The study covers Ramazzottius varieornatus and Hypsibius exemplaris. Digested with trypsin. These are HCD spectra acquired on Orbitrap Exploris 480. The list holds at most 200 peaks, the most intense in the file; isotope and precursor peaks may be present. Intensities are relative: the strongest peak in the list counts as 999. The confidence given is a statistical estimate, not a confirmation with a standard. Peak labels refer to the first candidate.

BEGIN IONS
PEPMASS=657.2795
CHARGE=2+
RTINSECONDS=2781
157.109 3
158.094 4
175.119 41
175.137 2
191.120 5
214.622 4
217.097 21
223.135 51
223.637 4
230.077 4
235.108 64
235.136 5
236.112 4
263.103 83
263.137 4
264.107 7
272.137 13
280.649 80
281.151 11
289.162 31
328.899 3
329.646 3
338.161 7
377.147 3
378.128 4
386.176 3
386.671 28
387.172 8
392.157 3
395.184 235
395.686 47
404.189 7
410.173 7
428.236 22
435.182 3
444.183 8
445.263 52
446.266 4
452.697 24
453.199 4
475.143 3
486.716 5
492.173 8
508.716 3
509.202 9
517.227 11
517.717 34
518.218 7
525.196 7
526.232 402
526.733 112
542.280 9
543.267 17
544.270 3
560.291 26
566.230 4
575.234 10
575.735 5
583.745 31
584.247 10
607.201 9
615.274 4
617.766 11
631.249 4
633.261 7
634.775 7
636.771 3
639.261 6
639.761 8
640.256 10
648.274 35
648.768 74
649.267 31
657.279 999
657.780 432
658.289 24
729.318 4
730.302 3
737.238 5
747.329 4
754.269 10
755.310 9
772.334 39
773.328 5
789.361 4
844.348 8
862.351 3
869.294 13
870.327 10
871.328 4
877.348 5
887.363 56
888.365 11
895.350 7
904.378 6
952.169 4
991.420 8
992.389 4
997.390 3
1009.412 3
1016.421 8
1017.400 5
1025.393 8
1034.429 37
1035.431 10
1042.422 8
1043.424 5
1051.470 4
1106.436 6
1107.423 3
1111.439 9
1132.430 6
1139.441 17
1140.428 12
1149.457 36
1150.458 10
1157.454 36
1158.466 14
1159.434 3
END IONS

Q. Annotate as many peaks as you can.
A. y(1) +R at 175.119, y(2) +N at 289.162, y(3) +R at 445.263, y(4) +D at 560.291, y(5)^2 +D at 338.161, y(6) +N at 789.361, y(6)^2 at 395.184, y(7)^2 +D at 452.697, y(8)^2 +F at 526.232, y(9)^2 +D at 583.745, b(2) +FD at 263.103, b(3) +F at 410.173, b(4) +D at 525.196, b(6) +ND at 754.269, b(7) +D at 869.294, b(8) +R at 1025.393, b(9) +N at 1139.441, y(1)-H2O at 157.109, y(1)-NH3 at 158.094, y(2)-NH3 at 272.137, y(3)-NH3 at 428.236, y(4)-H2O at 542.280, y(4)-NH3 at 543.267, y(5)-NH3^2 at 329.646, y(6)-NH3 at 772.334, y(6)-H2O^2 at 386.176, y(6)-NH3^2 at 386.671, y(7)-NH3 at 887.363, y(7)-NH3^2 at 444.183, y(8)-NH3 at 1034.429, y(8)-H2O^2 at 517.227, y(8)-NH3^2 at 517.717, y(9)-NH3 at 1149.457, y(9)-NH3^2 at 575.234, b(3)-H2O at 392.157, b(6)-NH3 at 737.238, a(2) at 235.108, a(9) at 1111.439, parent-H2O^2 at 648.274, parent-NH3^2 at 648.768, parent^2 at 657.279, int DN at 230.077, int FDN at 377.147, int DFD at 378.128, int DFDN at 492.173, a(2) iso1 at 236.112, b(2) iso1 at 264.107, y(6)-NH3^2 iso1 at 387.172, y(6)^2 iso1 at 395.686, y(3) iso1 at 446.266, y(7)^2 iso1 at 453.199, y(8)-NH3^2 iso1 at 518.218, y(8)^2 iso1 at 526.733, y(4)-NH3 iso1 at 544.270, y(9)-NH3^2 iso1 at 575.735, y(9)^2 iso1 at 584.247, parent-NH3^2 iso1 at 649.267, parent^2 iso1 at 657.780, y(7)-NH3 iso1 at 888.365, y(8)-NH3 iso1 at 1035.431, y(9)-NH3 iso1 at 1150.458

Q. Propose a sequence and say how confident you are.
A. FDFDNDDRNR [very strong]

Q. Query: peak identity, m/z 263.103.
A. At m/z 263.103 the ion is b(2), which denotes the first 2 residues (FD), charge 1+.

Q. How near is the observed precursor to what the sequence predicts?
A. The m/z calculates to 657.2789, so the error is +0.9 ppm.

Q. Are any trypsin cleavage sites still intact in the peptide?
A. Yes; the enzyme missed 1, after R8.